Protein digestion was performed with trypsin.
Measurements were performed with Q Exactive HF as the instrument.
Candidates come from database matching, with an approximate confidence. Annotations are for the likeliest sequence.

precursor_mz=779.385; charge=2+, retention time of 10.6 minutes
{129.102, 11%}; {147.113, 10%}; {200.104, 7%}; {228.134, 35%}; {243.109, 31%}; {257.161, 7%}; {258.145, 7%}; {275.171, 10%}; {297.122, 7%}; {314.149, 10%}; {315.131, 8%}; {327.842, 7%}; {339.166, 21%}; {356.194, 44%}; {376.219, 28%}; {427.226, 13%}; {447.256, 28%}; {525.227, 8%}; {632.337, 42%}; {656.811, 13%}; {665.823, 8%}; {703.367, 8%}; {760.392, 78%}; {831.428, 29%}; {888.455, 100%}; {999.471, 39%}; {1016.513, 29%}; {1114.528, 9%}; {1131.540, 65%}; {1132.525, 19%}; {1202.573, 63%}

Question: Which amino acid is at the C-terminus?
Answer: K, that is, lysine.

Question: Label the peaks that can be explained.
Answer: 129.102 (y1-H2O); 147.113 (y1); 200.104 (int QA); 228.134 (b2); 243.109 (int NQ); 257.161 (y2-H2O); 258.145 (y2-NH3); 275.171 (y2); 314.149 (int NQA); 315.131 (int QAD); 339.166 (b3-NH3); 356.194 (b3); 427.226 (b4); 447.256 (y4); 525.227 (b5-NH3); 656.811 (y14-H2O++); 665.823 (y14++); 703.367 (y7); 760.392 (y8); 831.428 (y9); 888.455 (y10); 999.471 (y11-NH3); 1016.513 (y11); 1114.528 (y12-NH3); 1131.540 (y12); 1202.573 (y13)

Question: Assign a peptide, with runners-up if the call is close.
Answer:
  INQADQGAGGAQTAQK (prob. 0.98)

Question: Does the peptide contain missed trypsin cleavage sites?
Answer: Missed sites: 0.

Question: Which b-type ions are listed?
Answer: b2, b3 and b4.